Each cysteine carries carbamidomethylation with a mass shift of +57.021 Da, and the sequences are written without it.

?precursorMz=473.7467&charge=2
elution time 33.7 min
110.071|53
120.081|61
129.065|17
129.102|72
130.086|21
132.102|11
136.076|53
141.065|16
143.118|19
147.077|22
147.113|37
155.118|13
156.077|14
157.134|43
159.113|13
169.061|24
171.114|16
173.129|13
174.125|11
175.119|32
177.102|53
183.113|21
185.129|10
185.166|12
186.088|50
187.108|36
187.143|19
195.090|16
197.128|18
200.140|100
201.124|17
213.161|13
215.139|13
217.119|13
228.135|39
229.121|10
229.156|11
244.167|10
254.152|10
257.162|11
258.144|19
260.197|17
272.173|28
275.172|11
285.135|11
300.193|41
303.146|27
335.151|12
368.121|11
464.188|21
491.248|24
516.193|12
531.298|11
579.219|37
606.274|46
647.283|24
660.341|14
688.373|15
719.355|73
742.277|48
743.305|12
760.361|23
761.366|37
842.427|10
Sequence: NLLDSEQK
Confidence in the match: 0.99
Modifications: none; Elemental formula: C39H67N11O16; Mass error: +2.2 ppm; Intensity explained: 28%; Bond coverage: 5 of 7; Protein match: Paraoxonase (pon2, Q6NXA5); Protein positions: 88-95; Species: Danio rerio; Termini: one end was not made by the enzyme
Ion assignments: 129.102 = y1-H2O; 130.086 = y1-NH3; 147.113 = y1; 200.140 = a2; 228.135 = b2; 257.162 = y2-H2O; 258.144 = y2-NH3; 275.172 = y2; 491.248 = y4; 606.274 = y5; 719.355 = y6

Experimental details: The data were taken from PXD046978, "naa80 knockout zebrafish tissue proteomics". Organism(s): Danio rerio. Experimental condition: material: gut; genotype: wild type. The proteins had been digested by trypsin. Fragmentation: HCD; instrument: Orbitrap Exploris 480.